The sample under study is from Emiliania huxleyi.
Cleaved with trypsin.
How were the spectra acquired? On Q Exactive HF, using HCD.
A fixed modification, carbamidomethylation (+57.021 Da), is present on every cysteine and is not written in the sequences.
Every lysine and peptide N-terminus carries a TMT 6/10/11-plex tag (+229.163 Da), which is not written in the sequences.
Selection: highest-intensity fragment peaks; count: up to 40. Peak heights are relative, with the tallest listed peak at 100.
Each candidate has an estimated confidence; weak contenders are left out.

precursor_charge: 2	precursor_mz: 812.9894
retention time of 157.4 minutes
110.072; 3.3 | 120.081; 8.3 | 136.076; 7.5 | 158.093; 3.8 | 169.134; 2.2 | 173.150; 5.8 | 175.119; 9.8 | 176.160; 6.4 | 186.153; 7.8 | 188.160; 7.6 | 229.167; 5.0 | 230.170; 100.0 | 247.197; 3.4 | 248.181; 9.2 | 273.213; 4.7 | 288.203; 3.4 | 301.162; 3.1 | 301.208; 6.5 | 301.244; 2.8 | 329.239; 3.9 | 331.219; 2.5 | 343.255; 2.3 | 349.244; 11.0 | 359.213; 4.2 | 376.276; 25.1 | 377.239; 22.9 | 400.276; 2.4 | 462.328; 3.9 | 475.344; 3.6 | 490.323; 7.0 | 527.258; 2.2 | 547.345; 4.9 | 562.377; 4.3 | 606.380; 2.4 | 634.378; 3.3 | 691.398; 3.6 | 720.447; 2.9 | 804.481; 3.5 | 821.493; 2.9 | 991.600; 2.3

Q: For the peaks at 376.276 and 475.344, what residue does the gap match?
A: Measured gap 99.068 versus residue mass 99.068: a match to valine (V).

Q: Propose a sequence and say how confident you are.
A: FLGSGLTGTSVK 99%

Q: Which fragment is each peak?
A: y1 (376.276), y2 (475.344), y3 (562.377), y5 (720.447), y6 (821.493), y8 (991.600), b1 (377.239), b2 (490.323), b3 (547.345), b4 (634.378), b5 (691.398), b6 (804.481), a1 (349.244), a2 (462.328), a4 (606.380), Imm-F (120.081), cleaved tag (230.170)